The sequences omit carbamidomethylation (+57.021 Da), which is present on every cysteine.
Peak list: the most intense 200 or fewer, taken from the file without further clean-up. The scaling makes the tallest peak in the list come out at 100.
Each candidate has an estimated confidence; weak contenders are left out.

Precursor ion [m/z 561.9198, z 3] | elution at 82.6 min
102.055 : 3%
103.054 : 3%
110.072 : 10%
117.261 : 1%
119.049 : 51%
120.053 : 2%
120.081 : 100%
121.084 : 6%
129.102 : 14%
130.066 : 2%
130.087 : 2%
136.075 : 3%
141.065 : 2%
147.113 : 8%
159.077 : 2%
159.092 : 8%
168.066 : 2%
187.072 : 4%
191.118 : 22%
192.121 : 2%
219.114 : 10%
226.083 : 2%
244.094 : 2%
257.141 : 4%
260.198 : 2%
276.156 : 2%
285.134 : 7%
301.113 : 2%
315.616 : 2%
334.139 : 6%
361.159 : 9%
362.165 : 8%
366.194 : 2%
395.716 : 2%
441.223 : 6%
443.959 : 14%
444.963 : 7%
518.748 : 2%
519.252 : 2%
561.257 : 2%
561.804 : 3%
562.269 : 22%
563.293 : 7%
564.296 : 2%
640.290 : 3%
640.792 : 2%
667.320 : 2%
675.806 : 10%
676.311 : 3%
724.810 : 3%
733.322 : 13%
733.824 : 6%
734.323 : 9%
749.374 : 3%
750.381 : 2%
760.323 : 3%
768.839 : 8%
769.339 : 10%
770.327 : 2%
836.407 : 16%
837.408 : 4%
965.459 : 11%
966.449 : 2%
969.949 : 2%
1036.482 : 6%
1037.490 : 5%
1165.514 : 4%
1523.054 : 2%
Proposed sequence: FADANEAESWMREK
Match confidence: 0.99
Alternatives: none
Modified residues: none; Elemental formula: C72H106N20O25S; Calculated monoisotopic mass: 1682.7359 Da; Mass error: +1.0 ppm; Intensity explained: 64%; Measured neutral mass: 1682.738 Da
Ion assignments: y1 at 147.113; y2 at 276.156; y5 at 749.374; y6 at 836.407; y7 at 965.459; y8 at 1036.482; y8^2+ at 518.748; y9 at 1165.514; y10^2+ at 640.290; y11^2+ at 675.806; y12^2+ at 733.322; y13^2+ at 768.839; b2 at 219.114; b3 at 334.139; y1-H2O at 129.102; y1-NH3 at 130.087; y2-NH3^2+ at 130.066; y12-NH3^2+ at 724.810; b13-H2O^2+ at 760.323; a2 at 191.118; internal AD-CO at 159.077; internal AD at 187.072; internal NE-H2O at 226.083; internal NE at 244.094; internal DAN at 301.113; internal SWMR at 561.257; imm. E at 102.055; imm. F at 120.081; imm. W at 159.092; imm. F M+1 at 121.084; a2 M+1 at 192.121; y8^2+ M+1 at 519.252; y10^2+ M+1 at 640.792; y11^2+ M+1 at 676.311; y12^2+ M+1 at 733.824; y12^2+ M+2 at 734.323; y5 M+1 at 750.381; y13^2+ M+1 at 769.339; y6 M+1 at 837.408; y8 M+1 at 1037.490

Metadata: Taxon: Homo sapiens. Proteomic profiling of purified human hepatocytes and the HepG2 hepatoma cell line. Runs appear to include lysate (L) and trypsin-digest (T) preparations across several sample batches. Sample conditions: method: Q Exactive, LC-MS/MS. Fragmentation mode: HCD.